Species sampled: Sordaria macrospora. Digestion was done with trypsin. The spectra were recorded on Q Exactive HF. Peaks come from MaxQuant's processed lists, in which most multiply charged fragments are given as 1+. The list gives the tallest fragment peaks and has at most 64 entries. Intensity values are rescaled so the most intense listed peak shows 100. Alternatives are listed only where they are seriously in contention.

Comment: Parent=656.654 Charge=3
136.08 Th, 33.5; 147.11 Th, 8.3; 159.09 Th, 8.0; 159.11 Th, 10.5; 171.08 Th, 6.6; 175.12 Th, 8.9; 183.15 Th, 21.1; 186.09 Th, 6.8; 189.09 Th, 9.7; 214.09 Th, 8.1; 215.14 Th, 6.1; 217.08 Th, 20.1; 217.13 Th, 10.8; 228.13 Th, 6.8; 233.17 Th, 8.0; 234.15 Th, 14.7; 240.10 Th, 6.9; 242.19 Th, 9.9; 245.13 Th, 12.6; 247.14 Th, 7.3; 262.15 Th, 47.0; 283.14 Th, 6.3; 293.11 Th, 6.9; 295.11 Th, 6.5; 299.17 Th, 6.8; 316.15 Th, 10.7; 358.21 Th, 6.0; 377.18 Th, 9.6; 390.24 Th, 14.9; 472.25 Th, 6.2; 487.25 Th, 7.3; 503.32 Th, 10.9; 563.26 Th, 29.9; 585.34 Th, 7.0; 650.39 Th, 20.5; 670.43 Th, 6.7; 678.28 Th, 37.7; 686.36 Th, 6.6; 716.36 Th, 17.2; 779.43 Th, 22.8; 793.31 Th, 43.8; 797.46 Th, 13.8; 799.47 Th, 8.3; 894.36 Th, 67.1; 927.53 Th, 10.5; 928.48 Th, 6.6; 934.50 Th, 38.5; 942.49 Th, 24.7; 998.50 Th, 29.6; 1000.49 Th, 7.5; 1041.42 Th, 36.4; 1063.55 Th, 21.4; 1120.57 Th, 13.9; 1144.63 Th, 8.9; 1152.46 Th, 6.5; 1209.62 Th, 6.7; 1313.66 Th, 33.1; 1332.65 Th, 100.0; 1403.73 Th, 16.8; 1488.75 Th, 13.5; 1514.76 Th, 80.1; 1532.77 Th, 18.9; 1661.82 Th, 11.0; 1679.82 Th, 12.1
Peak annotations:
175.12	y1 +R
262.15	y2 +S
377.18	y3 +D
563.26	y4 +W
678.28	y5 +D
793.31	y6 +D
894.36	y7 +T
1041.42	y8 +F
242.19	b2 +LK
670.43	b6
799.47	b7 +E
927.53	b8 +Q
245.13	y2-NH3
1152.46	y9-NH3
358.21	PFL internal
487.25	PFLE internal
159.09	W immonium
Candidates, best first:
1. LKAPFLEQFTDDWDSR 99%
Mods: none
Chemical formula: C90H130N22O28
Monoisotopic mass: 1966.9425 Da
Matched intensity: 31%
Backbone bonds with an ion: 11 of 15
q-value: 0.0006
From protein: Calcium-binding protein cnx1 (SMACR_04852, A0A8S8ZU24)
Organism: Sordaria macrospora
Order taken from the database: L1-K2, A3-L6